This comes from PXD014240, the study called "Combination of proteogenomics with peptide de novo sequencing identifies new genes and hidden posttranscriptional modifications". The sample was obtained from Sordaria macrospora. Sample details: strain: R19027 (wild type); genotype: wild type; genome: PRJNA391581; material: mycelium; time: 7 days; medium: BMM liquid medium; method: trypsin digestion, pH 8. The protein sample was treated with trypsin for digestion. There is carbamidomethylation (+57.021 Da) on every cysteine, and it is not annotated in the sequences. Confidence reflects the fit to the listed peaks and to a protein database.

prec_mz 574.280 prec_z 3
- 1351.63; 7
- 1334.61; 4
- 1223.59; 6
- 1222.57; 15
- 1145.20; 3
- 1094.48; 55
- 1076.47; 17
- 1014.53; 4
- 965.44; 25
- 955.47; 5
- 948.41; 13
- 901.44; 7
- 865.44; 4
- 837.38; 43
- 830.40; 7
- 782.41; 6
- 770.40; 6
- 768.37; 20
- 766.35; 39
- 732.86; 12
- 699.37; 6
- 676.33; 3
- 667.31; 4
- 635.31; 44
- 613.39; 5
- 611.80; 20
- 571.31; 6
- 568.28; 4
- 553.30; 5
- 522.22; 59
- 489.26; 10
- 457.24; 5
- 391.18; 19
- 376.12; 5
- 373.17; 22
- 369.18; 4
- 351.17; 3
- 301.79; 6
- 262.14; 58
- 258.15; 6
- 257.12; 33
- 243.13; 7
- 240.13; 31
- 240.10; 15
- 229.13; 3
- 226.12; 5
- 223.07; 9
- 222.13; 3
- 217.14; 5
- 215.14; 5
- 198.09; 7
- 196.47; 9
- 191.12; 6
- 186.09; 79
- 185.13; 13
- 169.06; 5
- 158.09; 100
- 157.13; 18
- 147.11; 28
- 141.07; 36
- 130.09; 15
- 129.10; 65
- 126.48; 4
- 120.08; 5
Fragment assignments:
147.11 y1 +K
262.14 y2 +D
391.18 y3 +E
522.22 y4 +M
635.31 y5 +I
766.35 y6 +M
837.38 y7 +A
965.44 y8 +Q
1094.48 y9 +E
1222.57 y10 +K
611.80 y10²⁺
1351.63 y11 +E
676.33 y11²⁺
732.86 y12²⁺ +L
768.37 y13²⁺ +A
186.09 b2 +NA
257.12 b3 +A
955.47 b9
129.10 y1-H2O
130.09 y1-NH3
373.17 y3-H2O
948.41 y8-NH3
1076.47 y9-H2O
1334.61 y11-NH3
667.31 y11-H2O²⁺
169.06 b2-NH3
240.10 b3-NH3
158.09 a2
229.13 a3
568.28 parent-H2O³⁺
157.13 int. AL-CO
185.13 int. AL
215.14 int. LE-CO
240.13 int. EK-H2O
243.13 int. LE
258.15 int. EK
376.12 int. MED
457.24 int. KEQA
Top candidate: NAALEKEQAMIMEDK 0.99
Modified residues: none; Molecular formula: C71H121N19O26S2; Monoisotopic mass: 1719.8172 Da; Share of listed intensity explained: 84%; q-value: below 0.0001; Protein: Heat shock protein Hsp88 (SMACR_01721, A0A8S8ZYJ1); Protein's organism: Sordaria macrospora